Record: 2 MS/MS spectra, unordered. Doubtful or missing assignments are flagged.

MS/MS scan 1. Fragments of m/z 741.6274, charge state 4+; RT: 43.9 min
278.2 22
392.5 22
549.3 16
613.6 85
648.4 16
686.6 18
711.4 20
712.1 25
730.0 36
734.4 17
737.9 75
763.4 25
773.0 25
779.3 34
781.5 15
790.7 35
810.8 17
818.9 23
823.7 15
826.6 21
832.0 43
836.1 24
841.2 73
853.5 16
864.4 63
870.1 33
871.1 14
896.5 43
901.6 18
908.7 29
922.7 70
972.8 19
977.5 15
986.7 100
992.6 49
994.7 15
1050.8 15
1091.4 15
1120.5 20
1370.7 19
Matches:
1) LSGHGGDPGQAGGEALVSPDGTVTEAPRTVK via the M+3 peak - 0.60
Measured neutral mass: 2962.480 Da (M+3 peak)
Ion assignments: y15 2+ (779.3) | y16-H2O 2+ (826.6) | y8 (901.6) | b11 (977.5) | y20 2+ (992.6) | b13 (1091.4) | y23 2+ (1120.5) | y13 (1370.7)

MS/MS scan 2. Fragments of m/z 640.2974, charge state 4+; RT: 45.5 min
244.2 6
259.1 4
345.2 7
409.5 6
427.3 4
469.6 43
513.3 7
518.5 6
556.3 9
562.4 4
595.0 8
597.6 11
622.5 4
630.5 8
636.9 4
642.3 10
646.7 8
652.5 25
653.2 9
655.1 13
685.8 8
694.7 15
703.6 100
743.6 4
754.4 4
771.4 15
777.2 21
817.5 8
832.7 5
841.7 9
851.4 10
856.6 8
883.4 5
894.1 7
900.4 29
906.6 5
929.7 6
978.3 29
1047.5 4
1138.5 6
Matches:
1) MN[Deamidated]EEVPATESEHETGVPHLPEPK - 0.50
Measured neutral mass: 2557.160 Da
Ion assignments: y2 (244.2) | y7 2+ (409.5) | y18 3+ (652.5) | y19 3+ (685.8) | b7-H2O (754.4) | y21 3+ (771.4) | y7 (817.5) | y16 2+ (894.1) | y17 2+ (929.7) | y18 2+ (978.3)

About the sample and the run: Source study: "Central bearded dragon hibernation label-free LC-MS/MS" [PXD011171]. The specimen is from Pogona vitticeps. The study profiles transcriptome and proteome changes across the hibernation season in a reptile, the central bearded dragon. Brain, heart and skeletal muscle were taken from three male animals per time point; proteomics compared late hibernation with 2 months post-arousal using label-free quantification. Protease: trypsin. Run on Orbitrap Fusion Lumos. The fragment scans are low resolution (about ±0.5 m/z).